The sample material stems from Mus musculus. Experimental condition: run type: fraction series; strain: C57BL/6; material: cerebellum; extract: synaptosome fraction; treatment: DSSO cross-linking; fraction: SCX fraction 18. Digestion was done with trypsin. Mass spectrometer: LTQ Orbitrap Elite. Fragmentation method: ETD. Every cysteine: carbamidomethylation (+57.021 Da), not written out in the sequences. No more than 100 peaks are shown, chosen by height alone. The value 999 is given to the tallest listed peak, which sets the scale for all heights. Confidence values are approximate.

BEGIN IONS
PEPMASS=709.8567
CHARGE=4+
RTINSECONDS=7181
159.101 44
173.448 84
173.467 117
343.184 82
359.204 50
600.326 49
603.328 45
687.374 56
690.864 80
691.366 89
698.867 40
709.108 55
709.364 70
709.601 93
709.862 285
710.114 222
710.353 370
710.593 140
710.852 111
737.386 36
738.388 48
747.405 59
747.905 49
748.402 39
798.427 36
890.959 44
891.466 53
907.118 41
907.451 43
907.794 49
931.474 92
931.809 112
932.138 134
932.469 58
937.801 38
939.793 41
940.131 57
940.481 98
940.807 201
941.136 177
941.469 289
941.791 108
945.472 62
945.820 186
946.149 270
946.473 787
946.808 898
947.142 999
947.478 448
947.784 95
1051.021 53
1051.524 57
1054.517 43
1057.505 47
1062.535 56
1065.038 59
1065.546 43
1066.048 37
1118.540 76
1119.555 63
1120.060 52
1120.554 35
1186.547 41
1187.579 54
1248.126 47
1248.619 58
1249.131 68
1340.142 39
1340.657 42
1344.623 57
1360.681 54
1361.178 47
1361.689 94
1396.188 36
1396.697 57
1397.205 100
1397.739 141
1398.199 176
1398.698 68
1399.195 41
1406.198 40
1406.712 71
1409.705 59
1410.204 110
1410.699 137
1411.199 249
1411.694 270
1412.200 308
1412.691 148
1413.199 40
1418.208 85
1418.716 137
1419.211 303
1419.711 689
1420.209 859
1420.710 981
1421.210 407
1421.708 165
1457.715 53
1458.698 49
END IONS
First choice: TFLSHQYYEGTLSFLPAQHTVGSPR
Estimated probability: 99%
Also possible: -
Modifications: none
Chemical formula: C130H190N34O38
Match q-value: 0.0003
Taxon: Mus musculus
Stretches of unproven order: F2-H5, Q6-Y8, G10-T11, S13-Q18, T20-G22, S23-P24
Fragment matches: z1+ 159.101, z3+ 343.184, y3+ 359.204, z6+ 600.326, c5+ 603.328, z13++ 690.864, z13++ M+1 691.366, p++++ 709.862, p++++ M+1 710.114, z7+ 737.386, z7+H+ 738.388, z14++ 747.405, z14++ M+1 747.905, z14++ M+2 748.402, z17++ 890.959, z17++ M+1 891.466, z24+++ 907.118, z24+++ M+1 907.451, p+++ 946.149, c18++ 1051.021, c18++ M+1 1051.524, c8+ 1057.505, c9+ 1186.547, c22++ 1248.126, c22++ M+1 1248.619, c22++ M+2 1249.131, c24++ 1340.142, c11+ 1344.623, p++ 1418.716, p++ M+1 1419.211, p++ M+2 1419.711, p++ M+3 1420.209, c12+ 1457.715